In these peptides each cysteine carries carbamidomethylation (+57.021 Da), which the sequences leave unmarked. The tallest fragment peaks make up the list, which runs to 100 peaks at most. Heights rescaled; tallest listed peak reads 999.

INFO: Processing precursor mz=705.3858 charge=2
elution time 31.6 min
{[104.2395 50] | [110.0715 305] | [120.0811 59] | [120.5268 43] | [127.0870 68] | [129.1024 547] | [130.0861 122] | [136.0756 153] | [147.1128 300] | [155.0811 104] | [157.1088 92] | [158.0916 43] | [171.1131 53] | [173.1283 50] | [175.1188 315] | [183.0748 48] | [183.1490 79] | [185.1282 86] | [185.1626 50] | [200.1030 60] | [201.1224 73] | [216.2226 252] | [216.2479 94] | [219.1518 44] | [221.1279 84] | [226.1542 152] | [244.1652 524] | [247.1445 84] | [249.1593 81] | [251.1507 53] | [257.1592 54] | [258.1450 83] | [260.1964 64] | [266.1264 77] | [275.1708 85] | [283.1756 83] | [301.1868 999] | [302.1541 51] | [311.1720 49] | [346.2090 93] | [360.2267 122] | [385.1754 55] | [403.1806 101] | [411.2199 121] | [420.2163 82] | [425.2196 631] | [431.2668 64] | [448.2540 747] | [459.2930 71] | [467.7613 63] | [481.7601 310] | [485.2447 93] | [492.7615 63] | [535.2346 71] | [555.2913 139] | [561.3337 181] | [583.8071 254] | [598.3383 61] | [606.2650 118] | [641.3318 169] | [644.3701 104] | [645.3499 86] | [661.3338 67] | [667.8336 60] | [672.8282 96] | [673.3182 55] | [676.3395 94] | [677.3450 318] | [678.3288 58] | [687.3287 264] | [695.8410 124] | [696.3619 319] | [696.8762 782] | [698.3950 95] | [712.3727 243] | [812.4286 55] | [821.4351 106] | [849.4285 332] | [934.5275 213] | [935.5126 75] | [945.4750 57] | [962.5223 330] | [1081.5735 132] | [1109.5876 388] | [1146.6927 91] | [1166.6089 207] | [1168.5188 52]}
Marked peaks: 147.11 -> y1 +K; 244.17 -> y2 +P; 301.19 -> y3 +G; 448.25 -> y4 +F; 561.33 -> y5 +L; 698.40 -> y6 +H; 812.43 -> y7 +N; 485.24 -> b4; 598.34 -> b5 +I; 712.37 -> b6 +N; 849.43 -> b7 +H; 425.22 -> b7^2+; 962.52 -> b8 +L; 481.76 -> b8^2+; 1109.59 -> b9 +F; 555.29 -> b9^2+; 1166.61 -> b10 +G; 583.81 -> b10^2+; 129.10 -> y1-H2O; 130.09 -> y1-NH3; 226.15 -> y2-H2O; 283.18 -> y3-H2O; 945.48 -> b8-NH3; 821.44 -> a7; 696.88 -> precursor-NH3^2+; 127.09 -> int. GP-CO; 155.08 -> int. GP; 200.10 -> int. AQ; 251.15 -> int. HL; 110.07 -> imm(H); 120.08 -> imm(F)
Suggested sequence: RAQEINHLFGPK - high
PTMs: none | Elemental formula: C63H100N20O17 | Calculated monoisotopic mass: 1408.7575 Da | Mass error: -0.3 ppm | Bonds covered: 8 of 11 | Species: Mus musculus

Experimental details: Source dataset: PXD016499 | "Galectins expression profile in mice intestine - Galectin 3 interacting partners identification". Sample: Mus musculus. The sample: strain: C57BL/6; material: jejunum enterocytes. Enzyme used for proteolysis: trypsin. The fragmentation method was HCD.